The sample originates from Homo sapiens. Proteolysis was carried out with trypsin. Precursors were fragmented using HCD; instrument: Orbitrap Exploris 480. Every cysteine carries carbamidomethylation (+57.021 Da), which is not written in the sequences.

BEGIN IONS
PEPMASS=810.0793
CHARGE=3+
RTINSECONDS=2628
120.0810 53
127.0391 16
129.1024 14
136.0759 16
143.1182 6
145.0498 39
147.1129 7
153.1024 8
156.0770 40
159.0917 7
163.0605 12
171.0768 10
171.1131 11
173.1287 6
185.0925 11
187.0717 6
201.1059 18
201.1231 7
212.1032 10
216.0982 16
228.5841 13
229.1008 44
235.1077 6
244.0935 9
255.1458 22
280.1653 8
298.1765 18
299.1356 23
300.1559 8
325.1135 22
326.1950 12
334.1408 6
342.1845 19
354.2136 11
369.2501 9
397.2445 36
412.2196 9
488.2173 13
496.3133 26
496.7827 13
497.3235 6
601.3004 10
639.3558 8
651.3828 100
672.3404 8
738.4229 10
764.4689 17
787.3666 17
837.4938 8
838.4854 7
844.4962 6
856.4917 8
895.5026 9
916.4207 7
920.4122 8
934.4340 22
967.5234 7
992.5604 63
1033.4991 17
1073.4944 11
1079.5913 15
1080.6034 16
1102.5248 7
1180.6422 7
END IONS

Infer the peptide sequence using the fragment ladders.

The precursor at m/z 810.0793 with charge 3+ has a neutral mass of 2427.216 Da.

Here is the y series, read from the C-terminus and starting from water plus a proton (19.018):
y1 156.0770: +137.0592 = H
y2 255.1458: +99.0688 = V
y3 354.2136: +99.0678 = V
y ion 651.3828: +297.1692 = an unread stretch
y ion 764.4689: +113.0861 = L/I
y ion 895.5026: +131.0337 = M
y ion 992.5604: +97.0578 = P
y ion 1079.5913: +87.0309 = S
y ion 1180.6422: +101.0509 = T
The whole peptide (MH+) lies 1247.58 above the last y ion, matching an unread stretch

b fragments, read from the N-terminus, starting with one proton (1.007):
b2 171.1131: +170.1058 = a gap, perhaps A + V, or G + L/I
b3 300.1559: +129.0428 = E
b5 488.2173: +188.0614 = a gap, perhaps G + M, or S + T
b6 601.3004: +113.0831 = L/I
b7 672.3404: +71.0400 = A
b8 787.3666: +115.0262 = D
b9 934.4340: +147.0674 = F
b10 1033.4991: +99.0651 = V

b 1033.4991 plus y 1180.6422 differs from the neutral mass plus two protons by 215.09 = a gap, perhaps N + T, or Q + S

Partial sequence: [170.1058]E[188.0614]LADFV[215.09]TSPML[297.1692]VVH. Read L as L or I.

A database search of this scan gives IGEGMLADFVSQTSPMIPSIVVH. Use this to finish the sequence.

IG accounts for the 170.1058 gap (calc. 170.106).
GM accounts for the 188.0614 gap (calc. 188.062).
SQ accounts for the 215.09 gap (calc. 215.091).
PSI accounts for the 297.1692 gap (calc. 297.169).
Peptide mass: 2427.218 Da (calculated).

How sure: very high
Fragment ions: y6 (651.3828) | y9 (992.5604) | F immonium (120.0810) | int(PM) (229.1008) | y1 (156.0770) | int(PSIV) (397.2445) | int(PSIVV) (496.3133) | b9 (934.4340) | y2 (255.1458) | int(PMI) (342.1845) | int(IPS) (298.1765) | int(PM-CO) (201.1059) | y7 (764.4689) | b8 (787.3666) | b10 (1033.4991) | y10 isotope (1080.6034) | int(SQ) (216.0982) | y10 (1079.5913) | y9 2+ (496.7827) | b5 (488.2173) | y6 2+ (326.1950) | int(SP) (185.0925) | y3 (354.2136) | b2 (171.1131) | b6 (601.3004) | int(GEG) (244.0935) | y8 (895.5026) | int(IPS-H2O) (280.1653) | b3 (300.1559) | b7 (672.3404) | int(PMIPSI) (639.3558) | b2-H2O (153.1024) | y11 (1180.6422) | b9-H2O (916.4207) | b11-H2O (1102.5248) | int(SI) (201.1231) | int(GE) (187.0717) | int(SI-CO) (173.1287) | int(ADF) (334.1408) | a2 (143.1182)